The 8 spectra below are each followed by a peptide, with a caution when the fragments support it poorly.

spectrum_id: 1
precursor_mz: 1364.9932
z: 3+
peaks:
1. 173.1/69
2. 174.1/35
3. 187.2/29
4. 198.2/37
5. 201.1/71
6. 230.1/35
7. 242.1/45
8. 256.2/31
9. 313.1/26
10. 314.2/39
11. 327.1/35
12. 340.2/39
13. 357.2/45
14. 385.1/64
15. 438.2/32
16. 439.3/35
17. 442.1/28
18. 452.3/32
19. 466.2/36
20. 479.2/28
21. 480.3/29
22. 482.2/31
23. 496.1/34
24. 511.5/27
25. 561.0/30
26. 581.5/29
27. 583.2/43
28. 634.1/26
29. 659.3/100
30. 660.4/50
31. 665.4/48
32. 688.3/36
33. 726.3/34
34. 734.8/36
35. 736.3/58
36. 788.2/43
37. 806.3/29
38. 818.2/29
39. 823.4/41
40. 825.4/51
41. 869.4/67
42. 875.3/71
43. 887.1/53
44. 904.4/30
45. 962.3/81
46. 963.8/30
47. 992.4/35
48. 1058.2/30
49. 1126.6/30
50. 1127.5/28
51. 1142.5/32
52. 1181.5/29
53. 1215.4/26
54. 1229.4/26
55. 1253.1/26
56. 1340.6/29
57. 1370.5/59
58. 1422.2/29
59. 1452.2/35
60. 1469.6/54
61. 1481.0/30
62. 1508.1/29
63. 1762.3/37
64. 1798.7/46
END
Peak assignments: 496.1: y4 | 659.3: y5 +Y | 788.2: y6 +E | 875.3: y7 +S | 962.3: y8 +S | 1340.6: y11 +QSY | 734.8: y12++ +Q | 963.8: y16++ | 201.1: b2 +TV | 314.2: b3 +L | 385.1: b4 +A | 825.4: b9 | 1798.7: b33++ | 479.2: y4-NH3 | 173.1: a2 | 438.2: y7++ or b5-H2O | 660.4: y5 isotope
First choice: TVLAAVAQAAGQSVHLEIYEDQSEIQQSYSSEYPSHR as its M+1 isotope (confidence 0.85)
Formula: C177H271N49O63 | Calculated monoisotopic mass: 4090.9508 Da | Observed mass: 4091.958 Da (M+1 peak)

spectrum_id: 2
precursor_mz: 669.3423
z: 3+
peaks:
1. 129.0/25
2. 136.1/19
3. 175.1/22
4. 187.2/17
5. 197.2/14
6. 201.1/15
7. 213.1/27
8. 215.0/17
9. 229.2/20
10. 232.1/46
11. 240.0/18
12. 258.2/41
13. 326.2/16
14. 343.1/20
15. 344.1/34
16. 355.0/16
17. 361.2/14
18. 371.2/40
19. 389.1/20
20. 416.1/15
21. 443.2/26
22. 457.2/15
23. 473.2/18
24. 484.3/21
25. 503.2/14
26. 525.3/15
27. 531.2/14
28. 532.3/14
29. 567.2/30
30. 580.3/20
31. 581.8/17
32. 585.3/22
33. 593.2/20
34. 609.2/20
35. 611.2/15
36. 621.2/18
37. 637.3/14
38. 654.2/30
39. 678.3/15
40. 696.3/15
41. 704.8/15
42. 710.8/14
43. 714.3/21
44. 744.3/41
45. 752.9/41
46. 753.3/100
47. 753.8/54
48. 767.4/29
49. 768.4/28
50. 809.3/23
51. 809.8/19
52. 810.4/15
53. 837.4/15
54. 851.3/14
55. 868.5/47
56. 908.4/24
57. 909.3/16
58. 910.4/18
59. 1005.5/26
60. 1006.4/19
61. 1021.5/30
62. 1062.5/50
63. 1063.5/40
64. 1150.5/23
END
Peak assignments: 232.1: y2 +GR | 654.2: y6 | 767.4: y7 +I | 868.5: y8 +T | 1005.5: y9 +H | 503.2: y9++ | 1062.5: y10 +G | 753.3: y14++ | 809.3: y15++ +I | 389.1: b4 | 714.3: b7 +IPD | 473.2: b9++ +MV | 215.0: y2-NH3 | 637.3: y6-NH3 | 258.2: b3-H2O | 371.2: b4-H2O | 696.3: b7-H2O | 361.2: a4 | 175.1: y1 or b2 | 484.3: y4 or b5-H2O | 1006.4: y9 isotope | 1063.5: y10 isotope
First choice: SSTIIPDMVGHTIAVHN[Deamidated]GR (confidence 0.98)
Formula: C85H140N26O28S | Calculated monoisotopic mass: 2005.0051 Da | Error: -0.0 ppm | Observed mass: 2005.005 Da

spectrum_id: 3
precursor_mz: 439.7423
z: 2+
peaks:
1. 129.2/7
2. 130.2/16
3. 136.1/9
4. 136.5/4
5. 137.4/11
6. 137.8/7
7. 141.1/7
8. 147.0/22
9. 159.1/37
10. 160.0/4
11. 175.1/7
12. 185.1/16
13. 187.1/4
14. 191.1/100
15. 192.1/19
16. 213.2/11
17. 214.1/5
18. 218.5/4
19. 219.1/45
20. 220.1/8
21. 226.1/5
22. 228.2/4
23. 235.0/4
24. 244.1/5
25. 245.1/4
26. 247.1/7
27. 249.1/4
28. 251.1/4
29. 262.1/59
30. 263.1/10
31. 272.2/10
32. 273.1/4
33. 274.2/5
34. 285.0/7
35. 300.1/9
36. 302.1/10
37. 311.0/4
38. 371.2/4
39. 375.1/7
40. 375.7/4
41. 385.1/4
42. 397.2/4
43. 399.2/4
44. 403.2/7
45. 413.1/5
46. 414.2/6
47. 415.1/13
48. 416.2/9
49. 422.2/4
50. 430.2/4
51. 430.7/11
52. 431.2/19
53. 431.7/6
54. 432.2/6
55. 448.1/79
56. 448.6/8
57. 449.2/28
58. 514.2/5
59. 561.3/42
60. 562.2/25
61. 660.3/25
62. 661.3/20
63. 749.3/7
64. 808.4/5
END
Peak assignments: 147.0: y1 +K | 262.1: y2 +D | 448.1: y3 +W | 561.3: y4 +L | 660.3: y5 +V | 219.1: b2 +AF | 244.1: y2-H2O | 430.2: y3-H2O | 272.2: y4-H2O++ | 300.1: b3-H2O | 413.1: b4-H2O | 191.1: a2 | 403.2: a4 | 430.7: precursor-H2O++ | 159.1: immonium W
First choice: AFVLWDK (confidence 0.99)
Formula: C44H63N9O10 | Calculated monoisotopic mass: 877.4698 Da | Error: +0.3 ppm | Observed mass: 877.470 Da | Termini: one end was not made by the enzyme

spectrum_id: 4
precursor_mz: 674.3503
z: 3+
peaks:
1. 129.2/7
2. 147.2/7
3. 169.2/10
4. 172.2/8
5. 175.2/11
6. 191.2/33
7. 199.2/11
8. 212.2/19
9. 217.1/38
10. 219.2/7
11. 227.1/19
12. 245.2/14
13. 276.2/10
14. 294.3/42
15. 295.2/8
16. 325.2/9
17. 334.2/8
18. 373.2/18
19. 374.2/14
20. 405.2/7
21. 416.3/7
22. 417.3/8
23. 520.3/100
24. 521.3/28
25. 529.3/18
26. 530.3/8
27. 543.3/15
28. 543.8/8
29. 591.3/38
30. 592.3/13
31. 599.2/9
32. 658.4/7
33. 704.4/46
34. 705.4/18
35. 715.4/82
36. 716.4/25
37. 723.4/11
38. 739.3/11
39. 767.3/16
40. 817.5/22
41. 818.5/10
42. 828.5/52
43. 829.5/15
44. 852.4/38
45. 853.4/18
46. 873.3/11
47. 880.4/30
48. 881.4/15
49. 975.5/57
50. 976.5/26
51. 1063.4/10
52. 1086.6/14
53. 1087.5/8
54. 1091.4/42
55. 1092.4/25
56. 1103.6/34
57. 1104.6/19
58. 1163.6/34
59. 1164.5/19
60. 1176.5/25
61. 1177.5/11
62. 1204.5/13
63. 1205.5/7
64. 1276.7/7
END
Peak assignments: 147.2: y1 +K | 294.3: y2 +F | 212.2: y3++ +E | 520.3: y4 +P | 591.3: y5 +A | 704.4: y6 +L | 817.5: y7 +L | 975.5: y17++ | 219.2: b2 +AF | 334.2: b3 +D | 599.2: b5 +E[Cation:Na]N | 767.3: b7 +PA | 880.4: b8 +L | 1091.4: b10 +PN | 1204.5: b11 +L | 129.2: y1-H2O | 276.2: y2-H2O | 405.2: y3-H2O | 191.2: a2 | 739.3: a7 | 852.4: a8 | 521.3: y4 isotope | 592.3: y5 isotope | 705.4: y6 isotope | 818.5: y7 isotope | 881.4: b8 isotope | 1092.4: b10 isotope | 1205.5: b11 isotope
First choice: AFDENPALPNLLLAPEFK plus a sodium ion in place of a proton (+21.982 Da), site not determined (confidence 0.90)
Observed mass: 2020.029 Da

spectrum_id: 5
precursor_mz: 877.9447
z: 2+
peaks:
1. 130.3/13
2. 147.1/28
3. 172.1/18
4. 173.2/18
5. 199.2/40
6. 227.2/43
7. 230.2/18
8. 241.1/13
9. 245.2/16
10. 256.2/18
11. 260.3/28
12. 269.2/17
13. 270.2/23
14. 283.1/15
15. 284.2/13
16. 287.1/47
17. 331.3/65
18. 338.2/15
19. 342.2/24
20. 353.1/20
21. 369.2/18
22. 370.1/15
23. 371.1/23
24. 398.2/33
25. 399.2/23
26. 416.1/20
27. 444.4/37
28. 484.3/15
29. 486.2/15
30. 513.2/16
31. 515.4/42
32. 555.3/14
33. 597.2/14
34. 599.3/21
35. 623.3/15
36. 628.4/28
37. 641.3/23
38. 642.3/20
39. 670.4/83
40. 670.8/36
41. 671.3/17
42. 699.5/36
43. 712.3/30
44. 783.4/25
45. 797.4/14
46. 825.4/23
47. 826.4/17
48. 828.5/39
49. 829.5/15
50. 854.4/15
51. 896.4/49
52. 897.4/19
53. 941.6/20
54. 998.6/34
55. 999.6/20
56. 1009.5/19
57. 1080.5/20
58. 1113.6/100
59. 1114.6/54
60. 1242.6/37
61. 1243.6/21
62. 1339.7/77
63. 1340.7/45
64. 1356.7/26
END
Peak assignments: 147.1: y1 +K | 260.3: y2 +L | 331.3: y3 +A | 444.4: y4 +I | 515.4: y5 +A | 628.4: y6 +L | 699.5: y7 +A | 828.5: y8 +E | 941.6: y9 +L | 998.6: y10 +G | 1113.6: y11 +N[Deamidated] | 1242.6: y12 +E | 1339.7: y13 +P | 670.4: y13++ | 172.1: b3 +GGG | 287.1: b4 +D | 416.1: b5 +E | 513.2: b6 +P | 642.3: b7 +E | 269.2: b4-H2O | 398.2: b5-H2O | 829.5: y8 isotope | 999.6: y10 isotope | 1114.6: y11 isotope | 1243.6: y12 isotope | 1340.7: y13 isotope
First choice: GGGDEPEN[Deamidated]GLEALAIALK (confidence 0.95)
Formula: C75H123N19O29 | Calculated monoisotopic mass: 1753.8734 Da | Error: +0.8 ppm | Observed mass: 1753.875 Da

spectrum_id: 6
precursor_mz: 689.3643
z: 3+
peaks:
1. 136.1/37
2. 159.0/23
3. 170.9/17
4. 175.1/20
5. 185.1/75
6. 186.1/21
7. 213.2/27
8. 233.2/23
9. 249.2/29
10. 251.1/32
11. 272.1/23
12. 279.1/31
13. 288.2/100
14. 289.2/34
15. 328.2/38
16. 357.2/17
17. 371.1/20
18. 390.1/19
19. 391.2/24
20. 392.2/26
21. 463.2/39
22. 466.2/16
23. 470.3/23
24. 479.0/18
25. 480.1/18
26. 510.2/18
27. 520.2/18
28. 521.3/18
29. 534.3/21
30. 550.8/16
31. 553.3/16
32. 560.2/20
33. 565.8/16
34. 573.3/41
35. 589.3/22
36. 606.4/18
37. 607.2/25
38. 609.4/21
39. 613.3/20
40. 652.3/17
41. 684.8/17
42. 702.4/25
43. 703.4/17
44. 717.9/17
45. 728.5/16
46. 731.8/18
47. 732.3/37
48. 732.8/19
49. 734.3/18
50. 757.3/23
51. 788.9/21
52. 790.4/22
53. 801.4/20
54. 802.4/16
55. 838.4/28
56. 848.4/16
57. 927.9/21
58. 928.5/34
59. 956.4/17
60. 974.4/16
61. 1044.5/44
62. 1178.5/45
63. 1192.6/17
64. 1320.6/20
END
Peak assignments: 175.1: y1 +R | 288.2: y2 +L | 573.3: y5 +GID | 702.4: y6 +E | 801.4: y7 +V | 1044.5: y9 +N[Deamidated]K | 1320.6: y11 +EF | 732.3: y13++ +AA | 788.9: y14++ +L | 927.9: y16++ +DY | 213.2: b2 +IV | 328.2: b3 +D | 728.5: b7-H2O | 560.2: b10-H2O++ | 185.1: a2 | 463.2: a4 | 136.1: immonium Y
First choice: IVDYLAAEFN[Deamidated]KVEGIDLR (confidence 0.90)
Formula: C94H148N22O30 | Calculated monoisotopic mass: 2065.0732 Da | Error: -1.0 ppm | Observed mass: 2065.071 Da

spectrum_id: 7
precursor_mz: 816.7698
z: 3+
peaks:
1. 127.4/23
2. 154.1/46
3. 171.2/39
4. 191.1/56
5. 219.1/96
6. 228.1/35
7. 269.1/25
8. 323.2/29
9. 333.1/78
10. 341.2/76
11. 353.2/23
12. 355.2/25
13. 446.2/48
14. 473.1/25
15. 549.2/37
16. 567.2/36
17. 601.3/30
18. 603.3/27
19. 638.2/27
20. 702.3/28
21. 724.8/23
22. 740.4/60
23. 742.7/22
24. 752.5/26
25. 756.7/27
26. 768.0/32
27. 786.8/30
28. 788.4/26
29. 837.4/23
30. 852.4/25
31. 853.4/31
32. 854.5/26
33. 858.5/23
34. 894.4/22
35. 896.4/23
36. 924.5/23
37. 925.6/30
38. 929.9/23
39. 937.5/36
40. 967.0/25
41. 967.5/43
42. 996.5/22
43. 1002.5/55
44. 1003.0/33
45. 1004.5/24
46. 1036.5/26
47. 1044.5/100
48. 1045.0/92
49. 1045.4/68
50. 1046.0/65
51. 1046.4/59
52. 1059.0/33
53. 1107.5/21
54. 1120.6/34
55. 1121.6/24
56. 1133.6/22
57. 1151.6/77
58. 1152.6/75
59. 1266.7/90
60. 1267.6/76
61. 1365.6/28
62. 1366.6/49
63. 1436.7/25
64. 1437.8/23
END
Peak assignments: 603.3: y5 | 740.4: y6 +H | 853.4: y7 +L | 924.5: y8 +A | 1266.7: y12 | 1365.6: y13 +V | 1436.7: y14 +A | 967.0: y19++ | 1002.5: y20++ +A | 1059.0: y21++ +L | 219.1: b2 +M[Oxidation]A | 333.1: b3 +N | 446.2: b4 +L | 788.4: b8 | 355.2: y3-H2O | 1133.6: y11-H2O | 601.3: b6-NH3 | 191.1: a2 | 768.0: y23+++ or b23+++ | 1151.6: y11 or b23++ | 1267.6: y12 isotope | 1437.8: y14 isotope
First choice: M[Oxidation]ANLATIGSHAVN[Deamidated]GVAALHTELLK (confidence 0.70)
Observed mass: 2447.288 Da

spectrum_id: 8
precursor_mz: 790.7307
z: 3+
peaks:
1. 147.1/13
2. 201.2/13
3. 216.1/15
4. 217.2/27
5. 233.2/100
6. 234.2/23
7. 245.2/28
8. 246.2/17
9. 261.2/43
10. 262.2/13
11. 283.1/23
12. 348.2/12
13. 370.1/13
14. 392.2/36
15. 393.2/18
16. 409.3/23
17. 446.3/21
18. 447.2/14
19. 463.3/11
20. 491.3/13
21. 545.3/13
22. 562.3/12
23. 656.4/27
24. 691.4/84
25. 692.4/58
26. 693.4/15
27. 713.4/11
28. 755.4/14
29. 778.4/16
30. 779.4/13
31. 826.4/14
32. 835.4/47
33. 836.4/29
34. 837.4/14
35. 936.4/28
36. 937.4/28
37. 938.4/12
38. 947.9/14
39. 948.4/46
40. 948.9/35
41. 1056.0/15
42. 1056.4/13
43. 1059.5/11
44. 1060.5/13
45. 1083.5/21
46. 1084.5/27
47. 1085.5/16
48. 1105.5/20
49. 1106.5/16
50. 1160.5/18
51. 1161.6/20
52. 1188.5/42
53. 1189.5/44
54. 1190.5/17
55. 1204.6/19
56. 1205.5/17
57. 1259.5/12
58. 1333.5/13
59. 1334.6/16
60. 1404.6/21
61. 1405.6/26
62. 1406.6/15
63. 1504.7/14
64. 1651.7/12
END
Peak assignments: 147.1: y1 +K | 246.2: y2 +V | 409.3: y3 +Y | 691.4: y6 +PGQ | 778.4: y7 +S | 835.4: y8 +G | 936.4: y9 +T | 1083.5: y10 +F | 1333.5: y12 +E[Cation:Na]V | 1404.6: y13 +A | 826.4: y15++ +FV | 948.4: y17++ +PF | 1056.0: y19++ +SQ | 261.2: b2 +FL | 348.2: b3 +S | 1188.5: b10 | 392.2: y3-NH3 | 233.2: a2 | 545.3: a5 | 836.4: y8 isotope
First choice: FLSQPFFVAEVFTGSPGQYVK + a sodium ion in place of a proton (+21.982 Da) (site open) (confidence 0.90)
Observed mass: 2369.170 Da

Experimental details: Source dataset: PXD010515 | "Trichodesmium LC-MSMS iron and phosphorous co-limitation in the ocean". Organism(s): Trichodesmium erythraeum IMS101. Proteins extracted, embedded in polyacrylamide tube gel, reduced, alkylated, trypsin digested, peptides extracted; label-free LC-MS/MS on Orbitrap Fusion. The sample: strain: IMS101. For digestion, trypsin was used. The measurements were made on Orbitrap Fusion. MS2 resolution: low (0.5 m/z tolerance).